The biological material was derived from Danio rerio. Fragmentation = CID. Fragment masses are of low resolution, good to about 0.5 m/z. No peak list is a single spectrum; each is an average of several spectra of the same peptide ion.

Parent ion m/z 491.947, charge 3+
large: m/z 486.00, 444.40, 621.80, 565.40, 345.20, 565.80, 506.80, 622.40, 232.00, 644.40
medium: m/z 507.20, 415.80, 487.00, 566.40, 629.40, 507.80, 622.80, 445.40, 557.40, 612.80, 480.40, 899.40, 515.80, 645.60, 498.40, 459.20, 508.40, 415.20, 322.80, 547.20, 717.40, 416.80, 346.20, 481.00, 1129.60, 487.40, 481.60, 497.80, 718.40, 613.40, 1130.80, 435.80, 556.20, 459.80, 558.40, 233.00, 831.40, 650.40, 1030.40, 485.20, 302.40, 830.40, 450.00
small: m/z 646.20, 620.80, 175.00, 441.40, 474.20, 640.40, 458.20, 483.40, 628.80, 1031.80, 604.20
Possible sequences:
- TDSTAQLLSLVIGR (confidence 99%)
Molecular formula: C63H112N18O22 | Monoisotopic mass: 1472.8199 Da | Residues the ladder does not order: T1-D2, S3-Q6
What each peak is: 175.00 -> y1; 232.00 -> y2; 322.80 -> y6^2+; 345.20 -> y3; 415.80 -> b8^2+; 435.80 -> y8^2+; 444.40 -> y4; 445.40 -> y4 isotope; 458.20 -> b5-H2O; 486.00 -> p-H2O^3+; 506.80 -> b10-H2O^2+; 515.80 -> b10^2+; 557.40 -> y5; 565.40 -> b11^2+; 604.20 -> b6; 612.80 -> b12-H2O^2+; 621.80 -> b12^2+; 629.40 -> y12^2+; 644.40 -> y6; 645.60 -> y6 isotope; 650.40 -> b13^2+; 717.40 -> b7; 830.40 -> b8; 899.40 -> b9-H2O; 1129.60 -> b11